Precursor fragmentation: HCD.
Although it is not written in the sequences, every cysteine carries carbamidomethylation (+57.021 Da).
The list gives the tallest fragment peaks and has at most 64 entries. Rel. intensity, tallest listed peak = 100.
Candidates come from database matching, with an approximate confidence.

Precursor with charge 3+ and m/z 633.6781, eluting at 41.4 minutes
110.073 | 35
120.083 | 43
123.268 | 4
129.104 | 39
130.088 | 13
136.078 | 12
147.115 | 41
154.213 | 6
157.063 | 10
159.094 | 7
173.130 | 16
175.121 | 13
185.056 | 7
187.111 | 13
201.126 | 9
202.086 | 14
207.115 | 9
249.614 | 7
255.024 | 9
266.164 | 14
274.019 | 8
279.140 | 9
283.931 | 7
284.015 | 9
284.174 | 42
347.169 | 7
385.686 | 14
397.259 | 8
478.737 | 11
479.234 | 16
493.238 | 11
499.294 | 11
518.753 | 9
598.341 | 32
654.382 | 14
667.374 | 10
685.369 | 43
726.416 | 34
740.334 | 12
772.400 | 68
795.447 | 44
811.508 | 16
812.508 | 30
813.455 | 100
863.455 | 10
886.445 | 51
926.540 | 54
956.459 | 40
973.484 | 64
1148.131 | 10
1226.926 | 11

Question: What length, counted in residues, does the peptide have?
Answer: The peptide is 17 residues long.

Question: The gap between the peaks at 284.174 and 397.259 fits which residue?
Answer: The observed gap, 113.085, agrees with the residue mass of leucine or isoleucine (L/I), 113.084.

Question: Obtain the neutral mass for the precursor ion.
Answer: The expression (m/z − 1.00728) × 3 evaluates to 1898.012 Da.

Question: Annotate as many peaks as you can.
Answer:
  147.115 y1 +K
  284.174 y2 +H
  397.259 y3 +I
  598.341 y5 +SN
  685.369 y6 +S
  772.400 y7 +S
  886.445 y8 +N
  973.484 y9 +S
  129.104 y1-H2O
  130.088 y1-NH3
  266.164 y2-H2O
  956.459 y9-NH3
  478.737 y9-NH3^2
  110.073 imm(H)

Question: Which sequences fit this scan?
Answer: ITRLLESISNSSSNIHK
How sure: 0.99

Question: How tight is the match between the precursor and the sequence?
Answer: With a calculated m/z of 633.6813, the error comes to -5.1 ppm.

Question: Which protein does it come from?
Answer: Protein maelstrom homolog (MAEL, Q96JY0), residues 393 to 409.

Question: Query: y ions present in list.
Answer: y1, y2, y3, y5, y6, y7, y8 and y9.

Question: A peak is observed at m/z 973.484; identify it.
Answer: m/z 973.484 represents y9, namely the last 9 residues (SNSSSNIHK), charge 1+.